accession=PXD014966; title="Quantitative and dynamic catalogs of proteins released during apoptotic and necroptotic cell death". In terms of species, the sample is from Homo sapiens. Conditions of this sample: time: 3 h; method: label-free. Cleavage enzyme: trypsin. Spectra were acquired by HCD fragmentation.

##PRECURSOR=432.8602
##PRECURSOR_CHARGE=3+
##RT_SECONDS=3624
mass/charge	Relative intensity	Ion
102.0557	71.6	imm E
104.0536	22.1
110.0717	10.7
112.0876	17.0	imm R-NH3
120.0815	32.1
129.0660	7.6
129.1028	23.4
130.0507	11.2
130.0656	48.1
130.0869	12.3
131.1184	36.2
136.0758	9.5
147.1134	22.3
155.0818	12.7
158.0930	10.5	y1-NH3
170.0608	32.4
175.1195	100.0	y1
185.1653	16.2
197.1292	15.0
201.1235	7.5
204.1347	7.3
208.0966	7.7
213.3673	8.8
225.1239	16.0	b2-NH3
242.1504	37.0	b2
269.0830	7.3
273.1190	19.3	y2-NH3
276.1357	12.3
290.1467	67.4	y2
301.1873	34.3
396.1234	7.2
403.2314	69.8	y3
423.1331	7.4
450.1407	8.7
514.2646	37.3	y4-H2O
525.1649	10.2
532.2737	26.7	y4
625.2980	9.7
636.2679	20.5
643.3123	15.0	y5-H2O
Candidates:
1. IQLVEEELDR with an iron(III) ion in place of three protons (+52.911 Da) (unlocalised) (0.90)
Observed mass: 1295.559 Da